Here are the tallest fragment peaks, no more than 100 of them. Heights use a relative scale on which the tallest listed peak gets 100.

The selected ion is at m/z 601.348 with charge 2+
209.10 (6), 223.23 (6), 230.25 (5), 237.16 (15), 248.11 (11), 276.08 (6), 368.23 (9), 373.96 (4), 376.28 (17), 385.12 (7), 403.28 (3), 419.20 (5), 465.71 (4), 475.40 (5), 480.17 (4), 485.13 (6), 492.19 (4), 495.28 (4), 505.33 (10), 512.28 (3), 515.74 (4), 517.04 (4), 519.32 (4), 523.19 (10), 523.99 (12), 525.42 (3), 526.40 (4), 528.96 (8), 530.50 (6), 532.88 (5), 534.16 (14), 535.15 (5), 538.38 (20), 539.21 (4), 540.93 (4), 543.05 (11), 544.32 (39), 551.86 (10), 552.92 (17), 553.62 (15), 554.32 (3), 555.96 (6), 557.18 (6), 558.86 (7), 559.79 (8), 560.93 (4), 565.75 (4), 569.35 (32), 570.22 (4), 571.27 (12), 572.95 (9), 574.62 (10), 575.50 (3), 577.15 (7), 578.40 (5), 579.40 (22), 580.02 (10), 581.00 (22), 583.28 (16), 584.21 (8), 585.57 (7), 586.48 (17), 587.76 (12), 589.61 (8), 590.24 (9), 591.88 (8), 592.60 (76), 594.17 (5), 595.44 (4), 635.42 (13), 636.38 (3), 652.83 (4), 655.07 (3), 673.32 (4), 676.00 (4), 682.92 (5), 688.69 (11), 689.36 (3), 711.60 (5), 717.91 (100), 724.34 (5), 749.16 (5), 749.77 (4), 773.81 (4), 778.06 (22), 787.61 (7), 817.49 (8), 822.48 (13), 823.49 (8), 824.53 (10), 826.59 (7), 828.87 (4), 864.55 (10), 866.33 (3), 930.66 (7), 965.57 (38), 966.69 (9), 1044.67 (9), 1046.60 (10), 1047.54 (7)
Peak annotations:
  376.28 y1 +K(tmt)
  475.40 y2 +V
  864.55 y5 +FNQ
  965.57 y6 +T
  237.16 b2 +HV
  485.13 b4 +TF
  586.48 y3-NH3
  1046.60 y7-H2O
  209.10 a2
  592.60 prec-H2O²⁺
  966.69 y6 M+1
Leading candidate: HVTFNQVK(tmt)
Confidence in the match: 0.98
Modifications: a TMT 6/10/11-plex tag on K8; Share of listed intensity explained: 20%; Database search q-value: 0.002; Source protein: Tryptophan--tRNA ligase, cytoplasmic (WARS1, P23381); Species: Homo sapiens; Precursor neutral mass: 1200.681 Da; Order taken from the database: H1-V2, N5-Q6

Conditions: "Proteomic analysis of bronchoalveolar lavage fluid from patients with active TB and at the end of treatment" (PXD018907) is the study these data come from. The analysed material came from Homo sapiens. BALF supernatant filtered, concentrated, albumin/IgG depleted, acetone precipitated, FASP trypsin digestion, TMT 10-plex labelling, pooled, C18 StageTip high-pH fractionation (10 fractions); nanoLC C18, Orbitrap Fusion Lumos, positive DDA SPS-MS3. Digestion of the proteins employed trypsin. The instrument in this experiment was Orbitrap Fusion Lumos; ions were fragmented by CID. MS2 resolution: low (0.5 m/z tolerance).